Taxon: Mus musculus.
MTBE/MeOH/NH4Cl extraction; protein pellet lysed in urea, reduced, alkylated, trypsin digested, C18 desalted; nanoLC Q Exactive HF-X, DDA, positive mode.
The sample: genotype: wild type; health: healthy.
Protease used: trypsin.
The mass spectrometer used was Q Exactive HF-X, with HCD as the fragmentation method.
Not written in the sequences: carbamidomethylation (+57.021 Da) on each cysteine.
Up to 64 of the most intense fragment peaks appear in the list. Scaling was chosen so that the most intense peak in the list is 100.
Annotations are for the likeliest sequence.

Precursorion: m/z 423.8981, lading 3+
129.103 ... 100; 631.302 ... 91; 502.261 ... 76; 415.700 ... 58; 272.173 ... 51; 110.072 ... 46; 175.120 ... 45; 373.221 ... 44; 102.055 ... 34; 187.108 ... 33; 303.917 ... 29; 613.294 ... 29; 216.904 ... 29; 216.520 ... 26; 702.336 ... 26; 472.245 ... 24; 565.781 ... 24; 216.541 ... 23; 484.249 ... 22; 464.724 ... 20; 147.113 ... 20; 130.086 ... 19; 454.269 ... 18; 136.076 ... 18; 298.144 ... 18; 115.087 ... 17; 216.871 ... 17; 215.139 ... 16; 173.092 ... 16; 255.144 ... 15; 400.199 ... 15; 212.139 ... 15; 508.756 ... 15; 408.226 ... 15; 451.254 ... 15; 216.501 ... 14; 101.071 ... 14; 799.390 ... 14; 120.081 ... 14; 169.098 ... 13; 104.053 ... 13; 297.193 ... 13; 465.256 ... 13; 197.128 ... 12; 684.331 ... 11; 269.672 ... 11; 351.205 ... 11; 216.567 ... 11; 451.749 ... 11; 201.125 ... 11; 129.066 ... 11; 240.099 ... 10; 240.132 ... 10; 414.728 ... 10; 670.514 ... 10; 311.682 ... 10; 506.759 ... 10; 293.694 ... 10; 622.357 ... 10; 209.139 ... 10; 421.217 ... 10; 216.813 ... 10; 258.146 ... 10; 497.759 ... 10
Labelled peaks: 101.071 is a1 | 102.055 is immonium E | 120.081 is b2-H2O++ | 175.120 is y1 | 240.132 is b2-NH3 | 255.144 is y2-NH3 | 272.173 is y2 | 311.682 is b6-NH3++ | 373.221 is y3 | 400.199 is y7++ | 454.269 is b4-NH3 | 484.249 is y4-H2O | 502.261 is y4 | 613.294 is y5-H2O | 622.357 is b6-NH3 | 631.302 is y5 | 684.331 is y6-H2O | 702.336 is y6 | 799.390 is y7
Proposed sequence: QKITPAEETPR
P(correct): 0.99
Could also be: none close
Mods: none
Chemical formula: C54H92N16O19
Monoisotopic mass: 1268.6725 Da
Mass error: +0.0 ppm
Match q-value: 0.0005
From protein: Cholesin (Chlsn, Q9CXL3)
Position in protein: 19-29
Taxon: Mus musculus
Observed mass: 1268.672 Da
Stretches of unproven order: Q1-T4